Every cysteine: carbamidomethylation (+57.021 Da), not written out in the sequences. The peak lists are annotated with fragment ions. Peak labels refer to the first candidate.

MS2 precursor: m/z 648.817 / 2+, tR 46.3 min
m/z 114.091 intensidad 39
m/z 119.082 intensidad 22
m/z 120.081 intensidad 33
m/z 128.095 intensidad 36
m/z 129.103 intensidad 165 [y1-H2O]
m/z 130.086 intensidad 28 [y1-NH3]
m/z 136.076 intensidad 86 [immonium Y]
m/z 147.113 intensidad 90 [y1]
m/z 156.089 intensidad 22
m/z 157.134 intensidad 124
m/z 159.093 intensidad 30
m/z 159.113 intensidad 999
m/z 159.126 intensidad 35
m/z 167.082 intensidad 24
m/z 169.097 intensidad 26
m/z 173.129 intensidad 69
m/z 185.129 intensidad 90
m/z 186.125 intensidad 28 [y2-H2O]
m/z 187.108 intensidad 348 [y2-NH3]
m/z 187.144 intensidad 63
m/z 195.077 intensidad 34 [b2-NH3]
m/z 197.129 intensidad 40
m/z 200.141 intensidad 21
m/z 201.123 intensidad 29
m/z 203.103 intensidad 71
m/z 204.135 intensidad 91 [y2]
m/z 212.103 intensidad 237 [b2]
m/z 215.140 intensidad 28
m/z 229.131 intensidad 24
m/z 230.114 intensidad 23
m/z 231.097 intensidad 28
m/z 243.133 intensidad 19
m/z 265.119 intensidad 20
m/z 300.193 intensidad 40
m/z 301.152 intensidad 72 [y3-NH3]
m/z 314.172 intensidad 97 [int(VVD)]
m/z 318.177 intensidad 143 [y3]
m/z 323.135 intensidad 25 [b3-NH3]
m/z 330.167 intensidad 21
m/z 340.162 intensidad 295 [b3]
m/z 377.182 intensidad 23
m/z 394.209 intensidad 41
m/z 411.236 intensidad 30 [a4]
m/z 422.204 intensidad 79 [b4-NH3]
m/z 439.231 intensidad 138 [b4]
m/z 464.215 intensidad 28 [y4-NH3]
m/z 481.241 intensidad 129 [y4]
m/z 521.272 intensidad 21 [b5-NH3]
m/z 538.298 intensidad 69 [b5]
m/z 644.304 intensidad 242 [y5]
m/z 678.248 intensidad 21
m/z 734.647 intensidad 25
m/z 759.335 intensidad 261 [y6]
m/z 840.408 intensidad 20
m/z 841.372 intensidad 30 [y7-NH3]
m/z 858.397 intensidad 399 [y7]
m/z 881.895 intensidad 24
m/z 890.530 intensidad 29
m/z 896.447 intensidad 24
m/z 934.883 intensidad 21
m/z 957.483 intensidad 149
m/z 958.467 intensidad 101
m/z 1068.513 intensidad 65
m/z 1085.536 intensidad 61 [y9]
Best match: PNQVVDYYNGK - 99%
Elemental formula: C58H85N15O19; Monoisotopic mass: 1295.6146 Da; Bonds covered: 9 of 10; Protein match: Copine-4 (CPNE4, Q96A23); Residues the ladder does not order: P1-N2

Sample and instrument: The sample is from Homo sapiens. Peptide fragmentation: HCD.